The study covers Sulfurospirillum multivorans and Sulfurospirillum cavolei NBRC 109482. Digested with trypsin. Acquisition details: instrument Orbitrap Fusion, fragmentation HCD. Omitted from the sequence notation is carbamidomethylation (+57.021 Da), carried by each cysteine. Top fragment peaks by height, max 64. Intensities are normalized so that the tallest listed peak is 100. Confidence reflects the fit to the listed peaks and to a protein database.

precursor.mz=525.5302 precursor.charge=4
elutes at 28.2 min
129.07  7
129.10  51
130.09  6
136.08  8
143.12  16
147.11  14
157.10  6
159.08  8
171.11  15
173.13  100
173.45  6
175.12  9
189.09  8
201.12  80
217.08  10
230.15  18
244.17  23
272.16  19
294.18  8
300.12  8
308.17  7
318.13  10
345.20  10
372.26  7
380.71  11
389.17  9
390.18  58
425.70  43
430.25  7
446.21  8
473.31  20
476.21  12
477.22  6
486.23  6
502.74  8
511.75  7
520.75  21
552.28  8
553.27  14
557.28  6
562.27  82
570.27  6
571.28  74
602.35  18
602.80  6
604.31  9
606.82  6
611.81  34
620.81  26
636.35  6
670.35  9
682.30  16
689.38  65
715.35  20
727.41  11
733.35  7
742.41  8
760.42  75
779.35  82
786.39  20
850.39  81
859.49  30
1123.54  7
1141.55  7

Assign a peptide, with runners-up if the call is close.
VAHKAESTSETVVASETKPK [0.99]

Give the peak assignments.
129.10 (y1-H2O) | 130.09 (y1-NH3) | 143.12 (a2) | 147.11 (y1) | 159.08 (int(AS)) | 171.11 (b2) | 173.13 (int(TV-CO)) | 189.09 (int(ST)) | 201.12 (int(TV)) | 217.08 (int(ES)) | 230.15 (int(TK)) | 244.17 (y2) | 300.12 (int(EST-H2O)) | 308.17 (b3) | 318.13 (int(EST)) | 345.20 (y6^2+) | 372.26 (y3) | 380.71 (y7^2+) | 389.17 (int(AEST)) | 430.25 (y8^2+) | 473.31 (y4) | 511.75 (b10-H2O^2+) | 520.75 (b10^2+) | 562.27 (b11-H2O^2+) | 571.28 (b11^2+) | 602.35 (y5) | 611.81 (b12-H2O^2+) | 620.81 (b12^2+) | 636.35 (b6) | 670.35 (b13^2+) | 689.38 (y6) | 742.41 (y7-H2O) | 760.42 (y7) | 859.49 (y8) | 1123.54 (b11-H2O) | 1141.55 (b11)

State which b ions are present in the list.
b2, b3, b6, b10, b11, b12 and b13.

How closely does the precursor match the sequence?
Theory gives m/z 525.5299; the error is then +0.5 ppm.

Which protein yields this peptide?
Uncharacterized protein (SMUL_2746, A0AA86ANB8, Sulfurospirillum multivorans), residues 78 to 97.